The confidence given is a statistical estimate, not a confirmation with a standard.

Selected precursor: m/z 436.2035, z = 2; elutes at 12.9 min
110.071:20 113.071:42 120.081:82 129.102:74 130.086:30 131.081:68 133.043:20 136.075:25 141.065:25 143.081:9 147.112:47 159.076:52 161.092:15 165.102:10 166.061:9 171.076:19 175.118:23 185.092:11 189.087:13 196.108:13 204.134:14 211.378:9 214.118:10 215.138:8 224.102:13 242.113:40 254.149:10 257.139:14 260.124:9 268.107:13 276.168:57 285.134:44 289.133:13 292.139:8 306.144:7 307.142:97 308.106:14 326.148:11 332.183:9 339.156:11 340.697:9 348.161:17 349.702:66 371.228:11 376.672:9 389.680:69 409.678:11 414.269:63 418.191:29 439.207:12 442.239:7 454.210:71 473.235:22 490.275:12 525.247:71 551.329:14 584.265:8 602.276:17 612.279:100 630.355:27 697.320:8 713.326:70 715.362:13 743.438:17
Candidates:
1. GTTSAFC[Carbamidomethyl]K (prob. 99%)
PTMs: carbamidomethylation on C7; Elemental formula: C36H58N10O13S; Monoisotopic mass: 870.3906 Da; Error: +2.2 ppm; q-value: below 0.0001; Order taken from the database: G1-T2
Fragment matches: immonium F 120.081, y1-H2O 129.102, y1-NH3 130.086, a2 131.081, immonium C(cam) 133.043, b2-H2O 141.065, y1 147.112, b2 159.076, internal TS-CO 161.092, internal TS-H2O 171.076, internal TS 189.087, b3-H2O 242.113, b3 260.124, y2-H2O 289.133, internal SAF 306.144, y2 307.142, internal FC[Carbamidomethyl] 308.106, y6-H2O 2+ 348.161, b5 418.191, y3 454.210, y4 525.247, y5 612.279, y6 713.326

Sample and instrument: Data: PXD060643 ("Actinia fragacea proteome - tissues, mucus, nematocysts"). Taxonomy: Actinia fragacea. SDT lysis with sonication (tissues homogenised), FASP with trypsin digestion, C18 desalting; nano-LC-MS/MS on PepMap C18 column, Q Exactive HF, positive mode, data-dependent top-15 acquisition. Sample details: material: nematocysts; extract: SDT buffer protein extract, trypsin digest. Proteolysis was carried out with trypsin. The instrument was Q Exactive HF.